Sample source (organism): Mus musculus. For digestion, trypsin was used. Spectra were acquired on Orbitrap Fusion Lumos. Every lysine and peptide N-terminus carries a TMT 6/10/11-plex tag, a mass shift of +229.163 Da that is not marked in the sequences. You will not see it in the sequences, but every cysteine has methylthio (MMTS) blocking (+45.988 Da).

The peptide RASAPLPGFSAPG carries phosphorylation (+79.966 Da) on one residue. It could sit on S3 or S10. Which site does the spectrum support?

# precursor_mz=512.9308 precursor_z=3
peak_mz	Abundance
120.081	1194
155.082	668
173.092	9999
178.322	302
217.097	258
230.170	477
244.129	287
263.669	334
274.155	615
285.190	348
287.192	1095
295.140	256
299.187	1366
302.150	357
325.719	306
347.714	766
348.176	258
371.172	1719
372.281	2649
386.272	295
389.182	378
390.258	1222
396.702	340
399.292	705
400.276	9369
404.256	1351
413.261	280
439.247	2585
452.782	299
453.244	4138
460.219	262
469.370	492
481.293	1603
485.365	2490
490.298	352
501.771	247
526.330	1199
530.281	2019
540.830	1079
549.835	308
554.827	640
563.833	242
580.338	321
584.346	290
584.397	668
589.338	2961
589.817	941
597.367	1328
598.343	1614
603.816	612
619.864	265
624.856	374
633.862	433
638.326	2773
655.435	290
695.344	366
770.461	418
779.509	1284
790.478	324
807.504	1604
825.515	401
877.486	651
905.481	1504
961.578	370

The modification must be on S3, not on S10, to fit b6(2+) at 453.244, b8(2+) at 530.281 and b6 at 905.481. Site: S3. Peptide: RAS(+79.97)APLPGFSAPG.

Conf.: 0.99
Interpreted peaks: 173.092 y2, 244.129 y3, 386.272 b1, 695.344 b4, 348.176 b4(2+), 396.702 b5(2+), 905.481 b6, 453.244 b6(2+), 501.771 b7(2+), 530.281 b8(2+), 603.816 b9(2+), 155.082 y2-H2O, 460.219 y5-H2O, 526.330 b3-H3PO4, 263.669 b3-H3PO4(2+), 597.367 b4-H3PO4, 299.187 b4-H3PO4(2+), 347.714 b5-H3PO4(2+), 807.504 b6-H3PO4, 404.256 b6-H3PO4(2+), 452.782 b7-H3PO4(2+), 961.578 b8-H3PO4, 481.293 b8-H3PO4(2+), 554.827 b9-H3PO4(2+), 598.343 b10-H3PO4(2+), 638.326 b10-H2O(2+), 633.862 b11-H3PO4(2+), 877.486 a6, 302.150 internal PGF, 389.182 internal PGFS, 120.081 immonium F, 230.170 whole tag